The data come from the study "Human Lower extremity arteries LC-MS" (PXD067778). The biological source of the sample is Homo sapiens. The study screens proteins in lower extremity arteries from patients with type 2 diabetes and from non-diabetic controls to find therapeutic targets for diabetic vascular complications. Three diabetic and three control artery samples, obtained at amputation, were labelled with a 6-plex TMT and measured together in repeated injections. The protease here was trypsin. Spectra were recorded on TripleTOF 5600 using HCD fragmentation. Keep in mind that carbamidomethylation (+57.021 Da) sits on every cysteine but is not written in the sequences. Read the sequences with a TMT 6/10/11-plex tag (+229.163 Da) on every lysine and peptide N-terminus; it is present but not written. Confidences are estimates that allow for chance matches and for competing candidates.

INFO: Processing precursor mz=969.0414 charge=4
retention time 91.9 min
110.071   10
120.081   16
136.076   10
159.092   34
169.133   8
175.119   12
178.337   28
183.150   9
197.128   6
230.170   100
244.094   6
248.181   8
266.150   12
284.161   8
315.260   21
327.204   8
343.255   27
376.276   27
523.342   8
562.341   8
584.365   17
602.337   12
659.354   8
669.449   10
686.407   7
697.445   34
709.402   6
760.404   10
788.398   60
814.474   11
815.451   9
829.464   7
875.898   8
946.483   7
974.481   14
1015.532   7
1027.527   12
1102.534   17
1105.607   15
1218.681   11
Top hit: GLSDGEWQLVLNVWGKVEADIPGHGQEVLIR
Reliability: 90%
Elemental formula: C170[13C]8H280N44[15N]2O50
Precursor mass error: +9.7 ppm
Bonds covered: 9 of 30
Protein match: Myoglobin (MB, P02144)
Protein positions: 2-32
Observed mass: 3872.136 Da
Order not shown by the fragments: G1-D4, L9-D20, P22-H24, G25-I30
Matched peaks:
110.071 → immonium H
159.092 → immonium W
175.119 → y1
230.170 → whole tag
327.204 → internal VLN
602.337 → b4
659.354 → b5
760.404 → a6
788.398 → b6
814.474 → y7
946.483 → a7
974.481 → b7
1102.534 → b8
1105.607 → y10
1218.681 → y11